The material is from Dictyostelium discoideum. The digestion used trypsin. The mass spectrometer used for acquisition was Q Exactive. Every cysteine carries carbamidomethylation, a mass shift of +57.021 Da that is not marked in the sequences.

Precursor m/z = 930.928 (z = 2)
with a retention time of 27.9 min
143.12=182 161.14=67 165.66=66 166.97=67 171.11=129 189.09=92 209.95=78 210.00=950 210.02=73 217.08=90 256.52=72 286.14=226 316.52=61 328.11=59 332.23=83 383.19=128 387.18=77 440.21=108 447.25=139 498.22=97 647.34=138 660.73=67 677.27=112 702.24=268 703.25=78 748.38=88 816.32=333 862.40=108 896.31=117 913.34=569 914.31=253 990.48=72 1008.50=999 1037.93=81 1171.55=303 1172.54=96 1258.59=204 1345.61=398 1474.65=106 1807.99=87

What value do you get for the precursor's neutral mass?
In daltons, 1859.841, from (m/z − 1.00728) × 2.

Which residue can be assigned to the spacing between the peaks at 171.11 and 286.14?
Taking the difference yields 115.03, in agreement with aspartate (D), residue mass 115.03.

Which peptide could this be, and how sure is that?
GIDTESSYPYTAEDGKK
Est. probability: 0.99

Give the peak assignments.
[(332.23, "y3"), (447.25, "y4"), (647.34, "y6"), (748.38, "y7"), (1008.50, "y9"), (1171.55, "y10"), (1258.59, "y11"), (1345.61, "y12"), (1474.65, "y13"), (171.11, "b2"), (286.14, "b3"), (387.18, "b4"), (990.48, "y9-18"), (498.22, "b5-18"), (143.12, "a2"), (189.09, "int(DT-28)"), (217.08, "int(DT)")]